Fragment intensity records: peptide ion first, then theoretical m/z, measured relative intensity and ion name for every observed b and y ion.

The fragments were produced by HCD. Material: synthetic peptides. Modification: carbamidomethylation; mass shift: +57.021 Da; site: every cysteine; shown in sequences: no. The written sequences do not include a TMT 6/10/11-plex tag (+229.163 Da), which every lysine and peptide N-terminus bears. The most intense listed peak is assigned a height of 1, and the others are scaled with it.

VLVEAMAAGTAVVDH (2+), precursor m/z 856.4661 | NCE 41
156.077: 0.890 [y1]
271.104: 0.490 [y2]
329.239: 0.430 [b1]
370.172: 0.170 [y3]
442.323: 0.440 [b2]
469.241: 0.040 [y4]
540.278: 0.030 [y5]
541.391: 0.320 [b3]
670.434: 0.540 [b4]
698.347: 0.010 [y7]
741.471: 1.000 [b5]
872.511: 0.480 [b6]
943.548: 0.340 [b7]
1014.586: 0.130 [b8]
1071.607: 0.060 [b9]
1172.655: 0.040 [b10]

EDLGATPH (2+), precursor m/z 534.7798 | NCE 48
156.077: 1.000 [y1]
253.130: 0.270 [y2]
359.213: 0.160 [b1]
474.240: 0.760 [b2]
587.324: 0.210 [b3]
644.345: 0.720 [b4]
715.382: 0.230 [b5]
816.430: 0.010 [b6]

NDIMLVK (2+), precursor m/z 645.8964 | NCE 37
344.213: 0.180 [b1]
376.276: 0.610 [y1]
459.240: 1.000 [b2]
475.344: 0.330 [y2]
572.324: 0.350 [b3]
588.428: 0.250 [y3]
703.365: 0.570 [b4]
719.469: 0.340 [y4]
816.449: 0.470 [b5]
832.553: 0.310 [y5]
915.517: 0.220 [b6]
947.580: 0.110 [y6]

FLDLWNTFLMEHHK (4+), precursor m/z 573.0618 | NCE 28
257.171: 0.030 [y2(2+)]
325.700: 0.080 [y3(2+)]
376.276: 0.090 [y1]
390.222: 0.040 [y4(2+)]
390.881: 0.010 [y7(3+)]
424.564: 0.030 [y8(3+)]
455.742: 0.160 [y5(2+)]
462.578: 0.050 [y9(3+)]
490.323: 0.030 [b2]
512.284: 0.440 [y6(2+)]
524.605: 0.040 [y10(3+)]
585.818: 0.530 [y7(2+)]
605.350: 0.400 [b3]
636.342: 0.580 [y8(2+)]
650.394: 0.040 [y3]
693.364: 0.920 [y9(2+)]
718.434: 1.000 [b4]
779.436: 0.020 [y4]
786.403: 0.090 [y10(2+)]
904.513: 0.160 [b5]
910.477: 0.010 [y5]
1018.556: 0.050 [b6]

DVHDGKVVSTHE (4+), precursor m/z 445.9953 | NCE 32
148.060: 0.170 [y1]
285.119: 0.360 [y2]
291.166: 0.310 [b3(2+)]
345.197: 1.000 [b1]
348.679: 0.240 [b4(2+)]
370.882: 0.580 [b6(3+)]
377.190: 0.130 [b5(2+)]
386.167: 0.090 [y3]
403.905: 0.590 [b7(3+)]
436.927: 0.270 [b8(3+)]
444.266: 1.000 [b2]
446.572: 0.180 [y10(3+)]
465.938: 0.150 [b9(3+)]
473.199: 0.130 [y4]
479.595: 0.150 [y11(3+)]
499.621: 0.070 [b10(3+)]
543.311: 0.270 [y8(2+)]
555.819: 0.110 [b6(2+)]
572.267: 0.130 [y5]
581.324: 0.100 [b3]
600.825: 0.560 [y9(2+)]
654.887: 0.100 [b8(2+)]
671.336: 0.060 [y6]
698.403: 0.060 [b9(2+)]

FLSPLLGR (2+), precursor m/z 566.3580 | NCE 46
175.119: 0.680 [y1]
232.140: 0.180 [y2]
345.224: 0.120 [y3]
377.239: 0.660 [b1]
378.242: 0.080 [y7(2+)]
458.309: 0.040 [y4]
490.323: 0.450 [b2]
555.361: 0.310 [y5]
577.355: 1.000 [b3]
642.393: 0.220 [y6]
674.407: 0.050 [b4]
755.477: 0.180 [y7]
787.492: 0.240 [b5]
900.576: 0.020 [b6]

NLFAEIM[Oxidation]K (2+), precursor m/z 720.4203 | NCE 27
344.213: 0.860 [b1]
376.276: 0.730 [y1]
457.297: 1.000 [b2]
523.311: 0.310 [y2]
604.366: 0.820 [b3]
636.395: 0.360 [y3]
675.403: 0.680 [b4]
765.438: 0.290 [y4]
804.445: 0.590 [b5]
836.475: 0.330 [y5]
917.529: 0.290 [b6]
983.543: 0.380 [y6]
1096.627: 0.110 [y7]

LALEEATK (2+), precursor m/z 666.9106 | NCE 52
343.254: 1.000 [b1]
376.276: 0.240 [y1]
414.291: 0.800 [b2]
477.323: 0.110 [y2]
527.375: 0.220 [b3]
548.361: 0.080 [y3]
656.418: 0.180 [b4]
677.403: 0.030 [y4]
785.461: 0.060 [b5]
806.446: 0.010 [y5]
856.498: 0.010 [b6]